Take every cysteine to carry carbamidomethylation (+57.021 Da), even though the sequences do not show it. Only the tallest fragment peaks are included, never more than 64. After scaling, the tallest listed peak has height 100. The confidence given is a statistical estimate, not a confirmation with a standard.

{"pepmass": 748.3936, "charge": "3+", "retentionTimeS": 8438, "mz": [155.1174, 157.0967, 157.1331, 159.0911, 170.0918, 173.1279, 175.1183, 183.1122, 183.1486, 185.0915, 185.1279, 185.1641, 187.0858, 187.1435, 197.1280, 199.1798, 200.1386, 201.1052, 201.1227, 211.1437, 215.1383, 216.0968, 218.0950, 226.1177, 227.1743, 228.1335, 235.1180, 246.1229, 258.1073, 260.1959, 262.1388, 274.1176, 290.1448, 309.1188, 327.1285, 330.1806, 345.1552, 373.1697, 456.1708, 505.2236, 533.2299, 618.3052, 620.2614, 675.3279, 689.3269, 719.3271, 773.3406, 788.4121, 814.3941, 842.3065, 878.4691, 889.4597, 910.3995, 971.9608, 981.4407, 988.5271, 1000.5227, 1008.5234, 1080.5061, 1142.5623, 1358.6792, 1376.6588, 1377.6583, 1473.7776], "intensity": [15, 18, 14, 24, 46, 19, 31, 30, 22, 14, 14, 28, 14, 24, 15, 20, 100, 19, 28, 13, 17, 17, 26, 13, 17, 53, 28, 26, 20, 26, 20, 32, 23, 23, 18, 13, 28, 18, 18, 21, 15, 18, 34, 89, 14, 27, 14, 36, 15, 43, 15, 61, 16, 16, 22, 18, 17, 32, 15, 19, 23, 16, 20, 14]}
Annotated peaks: 262.14 is y2 | 505.22 is y4 | 618.31 is y5 | 675.33 is y6 | 788.41 is y7 | 889.46 is y8 | 988.53 is y9 | 1473.78 is y13 | 1008.52 is y18²⁺ | 228.13 is b2 | 1142.56 is b10 | 373.17 is y3-H2O | 200.14 is a2
Ranked matches:
  NLTAEQIKEDLVTLGLNEDK | 99%
Modified residues: none | Calculated monoisotopic mass: 2242.1693 Da | Precursor error: -4.6 ppm | Share of listed intensity explained: 32% | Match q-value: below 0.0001 | Measured neutral mass: 2242.159 Da | Order not fixed by the main ion series: N1-L2, T3-I7, K8-D10, N17-E18, D19-K20

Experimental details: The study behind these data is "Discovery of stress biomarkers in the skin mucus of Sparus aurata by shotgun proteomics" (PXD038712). Sampled organism(s): Sparus aurata. Sample conditions: material: skin mucus; treatment: hypoxia. The digest was prepared with trypsin. Source instrument: Q Exactive.